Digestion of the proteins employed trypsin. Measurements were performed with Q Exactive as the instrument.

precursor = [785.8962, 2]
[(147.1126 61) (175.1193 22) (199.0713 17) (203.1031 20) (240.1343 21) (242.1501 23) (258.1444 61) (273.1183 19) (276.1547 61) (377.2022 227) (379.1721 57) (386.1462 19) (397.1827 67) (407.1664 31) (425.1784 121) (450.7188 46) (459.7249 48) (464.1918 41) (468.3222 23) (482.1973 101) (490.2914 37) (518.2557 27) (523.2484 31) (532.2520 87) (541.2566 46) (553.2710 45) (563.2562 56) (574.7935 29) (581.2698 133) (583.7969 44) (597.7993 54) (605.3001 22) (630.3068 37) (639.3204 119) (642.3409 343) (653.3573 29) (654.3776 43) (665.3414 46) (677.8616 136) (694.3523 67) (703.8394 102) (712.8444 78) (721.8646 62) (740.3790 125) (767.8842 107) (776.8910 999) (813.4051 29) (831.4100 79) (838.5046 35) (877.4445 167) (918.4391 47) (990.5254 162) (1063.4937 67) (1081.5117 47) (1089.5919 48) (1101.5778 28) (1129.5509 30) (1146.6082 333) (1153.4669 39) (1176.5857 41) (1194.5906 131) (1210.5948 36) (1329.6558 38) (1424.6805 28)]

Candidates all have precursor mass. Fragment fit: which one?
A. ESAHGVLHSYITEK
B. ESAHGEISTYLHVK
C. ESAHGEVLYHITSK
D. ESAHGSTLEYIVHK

It's A: ESAHGVLHSYITEK.

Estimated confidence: confident
Marked peaks: y1 +K = 147.11, y2 +E = 276.15, y3 +T = 377.20, y4 +I = 490.29, y5 +Y = 653.36, y6 +S = 740.38, y7 +H = 877.44, y8 +L = 990.53, y9 +V = 1089.59, y10 +G = 1146.61, y11^2 +H = 642.34, y12^2 +A = 677.86, b4 = 425.18, b5 +G = 482.20, b6 +V = 581.27, b7 +L = 694.35, b8 +H = 831.41, b9 +S = 918.44, b9^2 = 459.72, b10 +Y = 1081.51, b10^2 = 541.26, b11 +I = 1194.59, b11^2 = 597.80, b13 +TE = 1424.68, b13^2 = 712.84, y2-H2O = 258.14, b2-H2O = 199.07, b4-H2O = 407.17, b5-H2O = 464.19, b6-H2O = 563.26, b8-H2O = 813.41, b9-H2O^2 = 450.72, b10-H2O = 1063.49, b10-H2O^2 = 532.25, b11-H2O = 1176.59, b12-H2O^2 = 639.32, b13-H2O^2 = 703.84, a4 = 397.18, a6 = 553.27, precursor-H2O^2 = 776.89